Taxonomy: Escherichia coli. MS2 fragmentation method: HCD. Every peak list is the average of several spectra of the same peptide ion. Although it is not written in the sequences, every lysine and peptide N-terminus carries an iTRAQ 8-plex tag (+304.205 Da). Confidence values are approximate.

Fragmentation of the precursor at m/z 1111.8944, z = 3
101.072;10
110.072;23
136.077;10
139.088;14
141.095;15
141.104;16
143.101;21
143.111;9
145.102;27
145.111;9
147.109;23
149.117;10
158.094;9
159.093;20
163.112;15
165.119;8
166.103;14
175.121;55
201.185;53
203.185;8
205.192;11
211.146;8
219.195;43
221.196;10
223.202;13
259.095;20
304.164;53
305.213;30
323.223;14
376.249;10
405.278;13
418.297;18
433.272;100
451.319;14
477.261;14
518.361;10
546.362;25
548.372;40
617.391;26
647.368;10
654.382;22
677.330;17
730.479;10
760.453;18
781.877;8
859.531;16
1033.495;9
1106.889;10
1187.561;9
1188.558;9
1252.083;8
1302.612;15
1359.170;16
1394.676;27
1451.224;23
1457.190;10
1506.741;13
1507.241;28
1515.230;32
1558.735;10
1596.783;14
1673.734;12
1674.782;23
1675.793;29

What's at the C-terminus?
R, arginine.

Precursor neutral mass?
3332.661 Da, which is the difference m/z − 1.00728 multiplied by 3.

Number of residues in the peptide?
A total of 25 residues.

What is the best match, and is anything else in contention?
* QIALTEQGAQWLEENREQVEMIEER (99%)

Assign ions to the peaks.
b1: 433.27
y1: 175.12
y2: 304.16
intact tag: 305.21
b23-NH3²⁺: 1507.24
b21²⁺: 1394.68
b3: 617.39
b2: 546.36
b22²⁺: 1451.22
internal-EE: 259.10
immonium W: 159.09
y5: 677.33
y22²⁺: 1359.17
y21²⁺: 1302.61
b23-H2O²⁺: 1506.74
a1: 405.28
y13-NH3: 1673.73
b4: 730.48
a2: 518.36
immonium Q: 101.07
y1-NH3: 158.09
y8: 1033.50
y19²⁺: 1187.56
y20²⁺: 1252.08

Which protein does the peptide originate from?
Transcriptional regulator YqjI (yqjI, P64588), residues 124 to 148.

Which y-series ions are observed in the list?
y1, y2, y5, y8, y19, y20, y21 and y22.

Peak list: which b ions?
b1, b2, b3, b4, b21 and b22.